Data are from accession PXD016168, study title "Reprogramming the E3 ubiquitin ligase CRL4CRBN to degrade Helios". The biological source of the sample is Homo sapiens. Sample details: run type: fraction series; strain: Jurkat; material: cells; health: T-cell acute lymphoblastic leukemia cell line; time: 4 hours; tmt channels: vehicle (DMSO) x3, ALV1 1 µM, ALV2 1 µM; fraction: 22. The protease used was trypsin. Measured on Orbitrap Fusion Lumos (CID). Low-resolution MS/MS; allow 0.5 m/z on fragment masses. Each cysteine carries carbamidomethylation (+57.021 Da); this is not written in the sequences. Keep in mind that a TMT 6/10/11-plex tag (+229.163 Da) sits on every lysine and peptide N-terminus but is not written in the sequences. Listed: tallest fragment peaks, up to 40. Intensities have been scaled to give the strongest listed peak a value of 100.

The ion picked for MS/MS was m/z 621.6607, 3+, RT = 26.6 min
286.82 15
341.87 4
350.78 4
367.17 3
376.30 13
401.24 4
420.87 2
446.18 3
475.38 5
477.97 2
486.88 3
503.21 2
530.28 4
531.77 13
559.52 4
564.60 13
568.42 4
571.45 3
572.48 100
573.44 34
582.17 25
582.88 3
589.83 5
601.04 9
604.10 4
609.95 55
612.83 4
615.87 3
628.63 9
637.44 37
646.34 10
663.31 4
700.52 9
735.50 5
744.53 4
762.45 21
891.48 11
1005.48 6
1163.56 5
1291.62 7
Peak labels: 286.82: y3++, 350.78: y4++, 376.30: y1, 401.24: y5++, 420.87: y6-H2O++, 446.18: b6++, 475.38: y2, 477.97: y7-H2O++, 486.88: y7++, 503.21: b7++, 531.77: b8++, 572.48: y3, 573.44: y3 isotope, 582.17: b9++, 601.04: y9++, 615.87: prec-H2O+++, 637.44: b10-H2O++, 646.34: b10++, 663.31: b4, 700.52: y4, 735.50: b12-H2O++, 762.45: b5, 891.48: b6, 1005.48: b7, 1163.56: b9, 1291.62: b10
Putative peptide: DCSAVENGTQPVK, 0.99
Modified residues: only the fixed ones
Bond coverage: 9 of 12
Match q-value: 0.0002
Protein: Telomerase-binding protein EST1A (SMG6, Q86US8)
Organism: Homo sapiens
Order not fixed by the main ion series: D1-A4